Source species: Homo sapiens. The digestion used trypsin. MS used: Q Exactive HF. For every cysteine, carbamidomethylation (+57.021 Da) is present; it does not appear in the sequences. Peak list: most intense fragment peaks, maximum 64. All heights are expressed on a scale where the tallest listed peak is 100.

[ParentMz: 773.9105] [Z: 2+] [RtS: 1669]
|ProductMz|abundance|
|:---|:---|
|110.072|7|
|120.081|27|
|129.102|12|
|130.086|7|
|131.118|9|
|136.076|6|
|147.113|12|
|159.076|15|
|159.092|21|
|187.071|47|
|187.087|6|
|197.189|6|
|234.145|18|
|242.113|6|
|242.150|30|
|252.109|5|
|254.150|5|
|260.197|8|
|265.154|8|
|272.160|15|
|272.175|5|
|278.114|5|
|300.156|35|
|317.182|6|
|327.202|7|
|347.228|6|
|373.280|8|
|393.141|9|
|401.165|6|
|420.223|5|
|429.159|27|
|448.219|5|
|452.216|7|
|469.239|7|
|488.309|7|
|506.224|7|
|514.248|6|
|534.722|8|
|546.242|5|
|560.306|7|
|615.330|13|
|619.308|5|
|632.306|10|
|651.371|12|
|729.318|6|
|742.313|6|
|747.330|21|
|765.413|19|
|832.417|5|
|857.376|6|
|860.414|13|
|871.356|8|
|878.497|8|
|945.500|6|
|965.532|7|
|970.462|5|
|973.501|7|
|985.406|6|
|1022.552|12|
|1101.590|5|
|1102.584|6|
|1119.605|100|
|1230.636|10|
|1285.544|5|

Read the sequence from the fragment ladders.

Precursor m/z 773.9105, charge 2+, neutral mass 1545.806 Da.

Beginning at water plus a proton (19.018), read the y ions from the C-terminus:
y1 147.113: +128.095 = K
y2 260.197: +113.084 = L/I
y3 373.280: +113.083 = L/I
y4 488.309: +115.029 = D
y5 651.371: +163.062 = Y
y6 765.413: +114.042 = N
y7 878.497: +113.084 = L/I
y8 965.532: +87.035 = S
y9 1022.552: +57.020 = G
y10 1119.605: +97.053 = P
From the last y ion to the whole peptide (MH+): 427.21 = a stretch of undetermined residues

We read the b series from the N-terminus, starting from a proton (1.007):
b 187.071: +186.064 = a gap that fits W, or A + D, or E + G (order open)
b 300.156: +113.085 = L/I

Across the two ladders, b 300.156 to the complement of y 1119.605: 128.06 = Q

What the steps support is (186.064 Da)LQPGSLNYDLLK; they leave the rest open. L stands for leucine or isoleucine, which have the same mass.

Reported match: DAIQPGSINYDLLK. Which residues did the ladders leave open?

186.064 = DA (calculated 186.064)
Its calculated mass is 1545.804 Da, and the precursor gives 1545.806.

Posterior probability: 99%
Matched peaks: [(129.102, "y1-H2O"), (130.086, "y1-NH3"), (136.076, "immonium Y"), (147.113, "y1"), (159.076, "a2"), (187.071, "b2"), (242.113, "PGS internal"), (242.150, "IQ internal"), (260.197, "y2"), (272.160, "a3"), (278.114, "NY internal"), (300.156, "b3"), (373.280, "y3"), (393.141, "NYD internal"), (469.239, "PGSIN internal"), (488.309, "y4"), (506.224, "INYD internal"), (560.306, "y10^2"), (615.330, "y11-H2O^2"), (632.306, "PGSINY internal"), (651.371, "y5"), (765.413, "y6"), (878.497, "y7"), (965.532, "y8"), (1022.552, "y9"), (1101.590, "y10-H2O"), (1102.584, "y10-NH3"), (1119.605, "y10"), (1230.636, "y11-NH3")]